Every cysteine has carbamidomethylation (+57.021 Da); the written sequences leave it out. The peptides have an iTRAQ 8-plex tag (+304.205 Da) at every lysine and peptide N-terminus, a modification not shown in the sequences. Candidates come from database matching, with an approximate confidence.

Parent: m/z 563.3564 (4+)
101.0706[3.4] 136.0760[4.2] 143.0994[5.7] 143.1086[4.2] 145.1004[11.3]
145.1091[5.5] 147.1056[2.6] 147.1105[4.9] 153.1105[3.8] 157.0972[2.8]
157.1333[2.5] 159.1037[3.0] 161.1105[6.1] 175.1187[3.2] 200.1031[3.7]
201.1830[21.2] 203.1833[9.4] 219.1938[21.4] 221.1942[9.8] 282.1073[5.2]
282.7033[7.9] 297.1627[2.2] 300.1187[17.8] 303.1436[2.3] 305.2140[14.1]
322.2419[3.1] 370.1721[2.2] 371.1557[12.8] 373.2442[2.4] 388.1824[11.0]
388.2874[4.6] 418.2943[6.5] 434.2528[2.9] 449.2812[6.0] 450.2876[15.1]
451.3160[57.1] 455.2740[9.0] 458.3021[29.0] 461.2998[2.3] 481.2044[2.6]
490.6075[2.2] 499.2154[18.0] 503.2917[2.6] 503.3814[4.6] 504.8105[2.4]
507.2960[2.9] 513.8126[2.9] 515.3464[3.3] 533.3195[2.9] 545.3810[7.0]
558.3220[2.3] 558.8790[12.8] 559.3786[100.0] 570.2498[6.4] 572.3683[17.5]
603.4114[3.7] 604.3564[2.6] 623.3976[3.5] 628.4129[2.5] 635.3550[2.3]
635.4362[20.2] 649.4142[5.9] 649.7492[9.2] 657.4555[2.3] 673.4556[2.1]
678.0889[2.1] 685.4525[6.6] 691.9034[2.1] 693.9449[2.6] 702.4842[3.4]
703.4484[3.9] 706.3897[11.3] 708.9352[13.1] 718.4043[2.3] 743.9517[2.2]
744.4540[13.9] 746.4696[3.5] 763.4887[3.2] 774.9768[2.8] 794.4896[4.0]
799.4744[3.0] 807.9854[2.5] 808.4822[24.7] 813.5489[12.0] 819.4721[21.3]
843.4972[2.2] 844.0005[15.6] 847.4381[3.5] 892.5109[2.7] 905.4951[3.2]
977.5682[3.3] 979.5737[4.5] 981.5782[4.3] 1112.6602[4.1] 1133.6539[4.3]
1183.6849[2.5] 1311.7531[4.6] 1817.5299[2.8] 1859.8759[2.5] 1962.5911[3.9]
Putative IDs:
#1 PLGLKPSDAQALK [confident, 99%]
Modified residues: only the fixed ones
Chemical formula: C81[13C]21H176N25[15N]3O27
Order taken from the database: P1-L2, P6-D8
Labelled peaks: 451.3160 is y(1) | 282.7033 is y(2)^2 | 635.4362 is y(3) | 763.4887 is y(4) | 515.3464 is b(2) | 572.3683 is b(3) | 685.4525 is b(4) | 559.3786 is b(5)^2 | 708.9352 is b(8)^2 | 744.4540 is b(9)^2 | 808.4822 is b(10)^2 | 844.0005 is b(11)^2 | 746.4696 is y(4)-17 | 558.3220 is y(8)-18^2 | 799.4744 is b(10)-18^2 | 657.4555 is a(4) | 282.1073 is internal PSD-18 | 300.1187 is internal PSD | 371.1557 is internal PSDA | 499.2154 is internal PSDAQ | 570.2498 is internal PSDAQA | 603.4114 is internal GLK | 101.0706 is immonium Q | 305.2140 is cleaved tag

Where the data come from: Material from Phaeodactylum tricornutum was analysed. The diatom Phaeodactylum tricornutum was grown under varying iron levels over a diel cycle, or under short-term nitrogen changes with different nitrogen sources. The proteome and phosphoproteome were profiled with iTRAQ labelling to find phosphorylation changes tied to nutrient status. The sample: material: cells; fraction: fraction 4. Mass spectrometer used: LTQ Orbitrap Velos.